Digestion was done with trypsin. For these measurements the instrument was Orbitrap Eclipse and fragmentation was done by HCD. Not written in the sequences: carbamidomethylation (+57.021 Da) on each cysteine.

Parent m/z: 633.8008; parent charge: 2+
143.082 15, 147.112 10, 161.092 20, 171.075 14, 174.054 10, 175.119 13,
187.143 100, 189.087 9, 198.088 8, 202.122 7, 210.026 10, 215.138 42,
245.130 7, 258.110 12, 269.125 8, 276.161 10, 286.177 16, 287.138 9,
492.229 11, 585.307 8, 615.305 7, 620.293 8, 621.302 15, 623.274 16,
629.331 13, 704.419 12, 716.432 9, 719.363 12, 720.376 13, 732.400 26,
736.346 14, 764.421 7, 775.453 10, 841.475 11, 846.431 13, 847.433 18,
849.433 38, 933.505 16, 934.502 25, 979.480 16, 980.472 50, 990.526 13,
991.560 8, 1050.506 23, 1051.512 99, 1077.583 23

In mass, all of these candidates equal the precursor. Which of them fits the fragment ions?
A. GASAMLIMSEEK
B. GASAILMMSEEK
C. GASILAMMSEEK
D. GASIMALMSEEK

Choice A (GASAMLIMSEEK). Matched ions (b and y): 9 for A, 7 for B, 5 for C and 6 for D.

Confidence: 99%
Annotated peaks: 1051.51 -> y9; 980.47 -> y8; 849.43 -> y7; 623.27 -> y5; 736.35 -> y6; 492.23 -> y4; 276.16 -> y2; 147.11 -> y1; 287.14 -> b4; 198.09 -> b3-H2O; 269.13 -> b4-H2O